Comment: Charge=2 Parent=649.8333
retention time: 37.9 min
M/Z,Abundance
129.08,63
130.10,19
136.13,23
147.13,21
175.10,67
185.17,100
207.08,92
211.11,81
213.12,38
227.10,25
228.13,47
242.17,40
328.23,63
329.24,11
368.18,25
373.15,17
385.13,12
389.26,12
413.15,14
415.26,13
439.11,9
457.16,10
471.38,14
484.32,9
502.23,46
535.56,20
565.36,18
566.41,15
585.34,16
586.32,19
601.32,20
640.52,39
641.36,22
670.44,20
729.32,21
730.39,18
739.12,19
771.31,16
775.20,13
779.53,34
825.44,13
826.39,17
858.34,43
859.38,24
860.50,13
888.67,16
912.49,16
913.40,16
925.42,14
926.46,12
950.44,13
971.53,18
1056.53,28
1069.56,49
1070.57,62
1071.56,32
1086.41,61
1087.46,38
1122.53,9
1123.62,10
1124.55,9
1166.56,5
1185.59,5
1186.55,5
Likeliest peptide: LVDIEQVSSTHA
Confidence in the match: 99%
Calculated mass: 1297.6514 Da | Mass error: +0.5 ppm | Intensity explained: 33% | Measured neutral mass: 1297.652 Da | Termini: one end was not made by the enzyme | Order not fixed by the main ion series: D3-I4, S9-T10, H11-A12
Fragment assignments:
a2: 185.17
y3 or b3: 328.23
y10: 1086.41
y5: 502.23
y8: 858.34
precursor-18(2+): 640.52
b2: 213.12
y10 iso1: 1087.46
y2: 227.10
y8 iso1: 859.38
y7: 729.32
y6: 601.32
b9 or y9: 971.53
y4: 415.26
y11: 1185.59
y11 iso1: 1186.55

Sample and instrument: Cleaved with trypsin. The mass spectrometer used was Orbitrap Fusion, with HCD as the fragmentation method. Low-resolution MS/MS; allow 0.5 m/z on fragment masses.